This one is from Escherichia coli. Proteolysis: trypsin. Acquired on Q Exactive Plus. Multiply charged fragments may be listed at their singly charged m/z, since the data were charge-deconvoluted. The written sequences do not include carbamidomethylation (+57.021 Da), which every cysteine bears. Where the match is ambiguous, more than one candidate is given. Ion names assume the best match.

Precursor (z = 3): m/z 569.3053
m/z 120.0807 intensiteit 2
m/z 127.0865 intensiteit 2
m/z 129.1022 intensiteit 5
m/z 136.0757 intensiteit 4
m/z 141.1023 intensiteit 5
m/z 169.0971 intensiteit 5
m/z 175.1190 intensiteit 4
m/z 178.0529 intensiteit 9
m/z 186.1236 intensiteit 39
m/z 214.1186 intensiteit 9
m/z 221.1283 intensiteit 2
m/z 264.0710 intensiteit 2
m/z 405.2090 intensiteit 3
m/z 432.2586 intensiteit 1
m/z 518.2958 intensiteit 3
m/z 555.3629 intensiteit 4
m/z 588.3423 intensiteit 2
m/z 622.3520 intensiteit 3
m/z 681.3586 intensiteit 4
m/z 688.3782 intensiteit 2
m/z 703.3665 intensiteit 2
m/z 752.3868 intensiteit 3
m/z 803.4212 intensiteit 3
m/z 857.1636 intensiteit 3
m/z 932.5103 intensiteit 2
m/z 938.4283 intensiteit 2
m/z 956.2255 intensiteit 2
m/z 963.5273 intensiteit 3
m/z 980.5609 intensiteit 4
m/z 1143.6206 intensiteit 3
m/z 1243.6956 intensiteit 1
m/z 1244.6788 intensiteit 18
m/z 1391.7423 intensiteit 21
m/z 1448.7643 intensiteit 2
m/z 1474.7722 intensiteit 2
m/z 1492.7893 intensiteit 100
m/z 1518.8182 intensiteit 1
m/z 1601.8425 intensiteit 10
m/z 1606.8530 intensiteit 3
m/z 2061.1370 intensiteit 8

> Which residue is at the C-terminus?
R (arginine).

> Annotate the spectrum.
  120.0807 imm(F)
  136.0757 imm(Y)
  141.1023 int. PA-CO
  169.0971 int. PA
  175.1190 y1
  186.1236 a2
  214.1186 b2
  555.3629 y5
  963.5273 y9-NH3
  980.5609 y9
  1143.6206 y10
  1244.6788 y11
  1391.7423 y12
  1474.7722 y13-H2O
  1492.7893 y13

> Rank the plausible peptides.
NVTFTYPGRDVPALR
Estimated probability: 99%